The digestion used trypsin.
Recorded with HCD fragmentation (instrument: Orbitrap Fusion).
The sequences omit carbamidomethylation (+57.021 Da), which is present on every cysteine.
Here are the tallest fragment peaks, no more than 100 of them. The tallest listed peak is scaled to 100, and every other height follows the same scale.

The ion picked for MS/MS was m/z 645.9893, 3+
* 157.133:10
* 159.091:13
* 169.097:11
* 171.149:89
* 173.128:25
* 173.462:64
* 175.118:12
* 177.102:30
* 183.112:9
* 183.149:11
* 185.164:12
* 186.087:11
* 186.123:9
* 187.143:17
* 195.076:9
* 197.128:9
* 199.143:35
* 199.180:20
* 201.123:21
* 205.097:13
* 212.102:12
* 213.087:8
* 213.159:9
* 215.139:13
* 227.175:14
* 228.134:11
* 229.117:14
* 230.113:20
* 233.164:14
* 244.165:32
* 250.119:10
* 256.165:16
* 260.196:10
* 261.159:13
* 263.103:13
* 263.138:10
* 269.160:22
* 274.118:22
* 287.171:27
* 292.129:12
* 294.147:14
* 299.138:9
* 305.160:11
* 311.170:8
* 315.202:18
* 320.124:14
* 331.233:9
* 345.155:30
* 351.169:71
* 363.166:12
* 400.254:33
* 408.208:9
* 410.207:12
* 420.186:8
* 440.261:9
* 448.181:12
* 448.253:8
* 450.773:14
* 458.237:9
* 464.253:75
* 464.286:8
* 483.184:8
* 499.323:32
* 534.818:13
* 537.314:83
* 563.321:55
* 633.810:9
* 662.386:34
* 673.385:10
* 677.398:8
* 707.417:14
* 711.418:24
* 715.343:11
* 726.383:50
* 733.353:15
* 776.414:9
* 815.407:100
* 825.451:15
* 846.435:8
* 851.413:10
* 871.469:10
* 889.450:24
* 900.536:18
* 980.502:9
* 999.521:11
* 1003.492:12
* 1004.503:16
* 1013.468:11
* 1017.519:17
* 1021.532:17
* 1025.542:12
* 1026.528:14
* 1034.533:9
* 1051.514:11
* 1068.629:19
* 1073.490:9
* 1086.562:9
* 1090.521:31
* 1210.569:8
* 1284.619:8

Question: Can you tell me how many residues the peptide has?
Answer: Residues: 18.

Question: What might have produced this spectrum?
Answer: VVGAGFDSLSNYYVLGM[Oxidation]K
Certainty: 0.99

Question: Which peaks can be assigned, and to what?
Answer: [(294.147, "y2"), (351.169, "y3"), (464.253, "y4"), (563.321, "y5"), (726.383, "y6"), (889.450, "y7"), (1003.492, "y8"), (1090.521, "y9"), (199.143, "b2"), (256.165, "b3"), (733.353, "b8"), (846.435, "b9"), (1210.569, "b12"), (287.171, "y3-CH4SO"), (400.254, "y4-CH4SO"), (499.323, "y5-CH4SO"), (662.386, "y6-CH4SO"), (825.451, "y7-CH4SO"), (1026.528, "y9-CH4SO"), (1073.490, "y9-NH3"), (715.343, "b8-H2O"), (171.149, "a2"), (186.087, "GAG internal"), (228.134, "VGA internal"), (320.124, "GFD internal")]

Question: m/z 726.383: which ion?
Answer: Identity of m/z 726.383: y6 - the last 6 residues (YVLGMK), charge 1+.